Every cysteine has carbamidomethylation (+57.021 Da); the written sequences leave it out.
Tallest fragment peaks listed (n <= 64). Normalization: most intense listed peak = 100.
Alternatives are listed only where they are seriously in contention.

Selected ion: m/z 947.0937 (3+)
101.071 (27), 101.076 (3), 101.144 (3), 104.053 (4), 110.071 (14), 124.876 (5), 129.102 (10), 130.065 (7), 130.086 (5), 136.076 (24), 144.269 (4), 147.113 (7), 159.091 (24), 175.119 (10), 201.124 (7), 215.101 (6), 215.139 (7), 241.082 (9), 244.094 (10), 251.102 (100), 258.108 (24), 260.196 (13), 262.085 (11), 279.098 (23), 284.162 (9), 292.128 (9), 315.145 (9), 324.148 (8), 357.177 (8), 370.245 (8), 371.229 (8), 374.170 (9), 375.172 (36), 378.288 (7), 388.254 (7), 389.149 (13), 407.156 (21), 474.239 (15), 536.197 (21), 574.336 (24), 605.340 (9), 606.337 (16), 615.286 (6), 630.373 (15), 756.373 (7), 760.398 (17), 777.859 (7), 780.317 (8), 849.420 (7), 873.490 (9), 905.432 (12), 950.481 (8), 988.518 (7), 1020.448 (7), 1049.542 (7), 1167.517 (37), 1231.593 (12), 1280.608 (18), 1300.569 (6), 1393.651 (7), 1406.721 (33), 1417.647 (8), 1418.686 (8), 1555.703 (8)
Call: DYQEMIENYVHWNEDIGEWQLK 99%
Chemical formula: C128H179N31O41S
Calculated monoisotopic mass: 2838.2595 Da
Error: -0.1 ppm
Matched intensity: 56%
Bond coverage: 13 of 21
Order not fixed by the main ion series: D1-Y2, M5-I6, E7-V10, H11-W12, N13-E14, G17-E18
Fragment matches: 101.071 (immonium Q); 104.053 (immonium M); 110.071 (immonium H); 129.102 (y1-H2O+); 130.086 (y1-NH3+); 136.076 (immonium Y); 147.113 (y1+); 159.091 (immonium W); 244.094 (int EN); 251.102 (a2+); 258.108 (int QE); 260.196 (y2+); 279.098 (b2+); 292.128 (int YQ); 315.145 (int WQ); 324.148 (int HW); 357.177 (int IEN); 370.245 (y3-H2O+); 371.229 (y3-NH3+); 388.254 (y3+); 389.149 (b3-H2O+); 407.156 (b3+); 536.197 (b4+); 574.336 (y4+); 760.398 (y6+); 777.859 (y12++); 780.317 (b6+); 873.490 (y7+); 988.518 (y8+); 1231.593 (y10+)

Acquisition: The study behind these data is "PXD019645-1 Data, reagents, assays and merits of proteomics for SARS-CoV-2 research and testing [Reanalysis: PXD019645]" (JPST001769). enzyme=trypsin. Mass spectrometer: Orbitrap Fusion Lumos.